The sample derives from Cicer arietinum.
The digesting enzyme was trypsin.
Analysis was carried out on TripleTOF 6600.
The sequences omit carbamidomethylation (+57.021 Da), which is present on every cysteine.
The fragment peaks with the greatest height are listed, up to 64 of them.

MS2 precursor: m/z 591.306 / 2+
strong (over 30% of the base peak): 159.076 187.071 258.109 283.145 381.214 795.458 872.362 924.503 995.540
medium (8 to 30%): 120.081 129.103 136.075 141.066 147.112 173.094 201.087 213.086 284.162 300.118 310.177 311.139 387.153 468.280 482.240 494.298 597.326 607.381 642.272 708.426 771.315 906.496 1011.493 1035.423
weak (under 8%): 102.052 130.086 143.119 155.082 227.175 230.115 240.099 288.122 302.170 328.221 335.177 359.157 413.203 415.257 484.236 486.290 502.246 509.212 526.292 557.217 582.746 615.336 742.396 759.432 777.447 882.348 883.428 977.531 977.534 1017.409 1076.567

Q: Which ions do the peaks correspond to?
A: 129.103 y1-H2O; 130.086 y1-NH3; 136.075 immonium Y; 147.112 y1; 159.076 a2; 173.094 internal AE-CO; 187.071 b2; 201.087 internal AE; 227.175 internal LL; 230.115 a3; 240.099 b3-H2O; 258.109 b3; 284.162 internal STL-H2O; 302.170 internal STL; 310.177 y2; 328.221 internal TLL; 359.157 a4; 381.214 y3; 387.153 b4; 415.257 internal STLL; 494.298 y4; 557.217 b6-H2O; 607.381 y5; 708.426 y6; 777.447 y7-H2O; 795.458 y7; 906.496 y8-H2O; 924.503 y8; 977.531 y9-H2O; 995.540 y9

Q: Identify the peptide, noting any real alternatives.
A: DAAESTLLAYK - secure

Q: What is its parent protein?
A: 14-3-3-like protein A (LOC101503570, A0A1S2XIL3), residues 149 to 159.